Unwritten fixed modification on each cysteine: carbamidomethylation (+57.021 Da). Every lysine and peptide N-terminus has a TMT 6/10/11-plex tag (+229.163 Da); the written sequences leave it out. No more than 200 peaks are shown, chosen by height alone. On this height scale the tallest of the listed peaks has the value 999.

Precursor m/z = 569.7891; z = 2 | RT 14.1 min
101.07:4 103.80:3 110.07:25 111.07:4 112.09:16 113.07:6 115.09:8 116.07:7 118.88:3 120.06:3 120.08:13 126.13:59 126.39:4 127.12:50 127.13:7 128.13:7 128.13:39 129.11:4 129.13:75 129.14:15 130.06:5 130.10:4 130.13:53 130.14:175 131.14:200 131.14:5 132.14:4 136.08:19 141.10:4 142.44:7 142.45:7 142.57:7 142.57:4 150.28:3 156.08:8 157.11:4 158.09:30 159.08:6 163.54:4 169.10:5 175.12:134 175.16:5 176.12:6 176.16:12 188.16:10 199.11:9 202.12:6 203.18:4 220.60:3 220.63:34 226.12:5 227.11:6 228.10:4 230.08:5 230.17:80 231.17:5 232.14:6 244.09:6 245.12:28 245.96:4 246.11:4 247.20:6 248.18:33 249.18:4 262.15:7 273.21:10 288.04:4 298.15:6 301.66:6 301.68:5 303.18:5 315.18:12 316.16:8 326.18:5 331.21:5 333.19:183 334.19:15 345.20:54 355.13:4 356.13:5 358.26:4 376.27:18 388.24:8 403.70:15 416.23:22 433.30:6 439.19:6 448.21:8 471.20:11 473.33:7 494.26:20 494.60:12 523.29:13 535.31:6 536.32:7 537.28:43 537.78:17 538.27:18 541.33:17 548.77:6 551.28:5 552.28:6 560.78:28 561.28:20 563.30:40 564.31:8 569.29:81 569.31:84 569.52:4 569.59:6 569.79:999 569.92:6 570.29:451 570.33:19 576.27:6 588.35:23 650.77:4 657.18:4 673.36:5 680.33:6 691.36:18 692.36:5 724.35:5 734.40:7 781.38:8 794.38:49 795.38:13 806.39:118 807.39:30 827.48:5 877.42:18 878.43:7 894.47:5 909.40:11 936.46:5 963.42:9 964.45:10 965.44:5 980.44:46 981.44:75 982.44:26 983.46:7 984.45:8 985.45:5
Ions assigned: 101.07 (immonium Q), 112.09 (immonium R-NH3), 120.08 (immonium F), 126.13 (tag reporter), 127.12 (tag reporter), 127.13 (tag reporter), 128.13 (tag reporter), 128.13 (tag reporter), 129.11 (immonium R), 129.13 (tag reporter), 129.14 (tag reporter), 130.13 (tag reporter), 130.14 (tag reporter), 131.14 (tag reporter), 131.14 (tag reporter), 132.14 (tag reporter M+1), 157.11 (y1-H2O), 158.09 (y1-NH3), 159.08 (internal AS), 175.12 (y1), 176.12 (y1 M+1), 230.17 (cleaved tag), 231.17 (cleaved tag M+1), 244.09 (internal QD), 245.12 (y2-NH3), 262.15 (y2), 315.18 (y3-H2O), 316.16 (y3-NH3), 333.19 (y3), 334.19 (y3 M+1), 345.20 (b1), 388.24 (a2), 416.23 (b2), 448.21 (y4), 535.31 (a3), 560.78 (p-H2O^2), 563.30 (b3), 564.31 (b3 M+1), 569.79 (p^2), 570.29 (p^2 M+1), 576.27 (y5), 691.36 (b4), 692.36 (b4 M+1), 794.38 (y7), 795.38 (y7 M+1), 806.39 (b5), 807.39 (b5 M+1), 877.42 (b6), 878.43 (b6 M+1), 936.46 (a7), 964.45 (b7)
Proposed sequence: DAFQDASR [firm]
Modifications: only the fixed ones | Calculated monoisotopic mass: 1137.5617 Da | Bonds covered: 7 of 7 | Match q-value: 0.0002 | Source protein: histidine kinase (prsK, A0A6P1ZAJ3) | Location: 354-361 | Residues whose order the peaks leave open: none

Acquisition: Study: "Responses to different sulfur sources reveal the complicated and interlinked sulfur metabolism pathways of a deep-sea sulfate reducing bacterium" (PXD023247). Sample origin: Oceanidesulfovibrio marinus. Protein digestion was performed with trypsin. Instrument: Q Exactive Plus, HCD.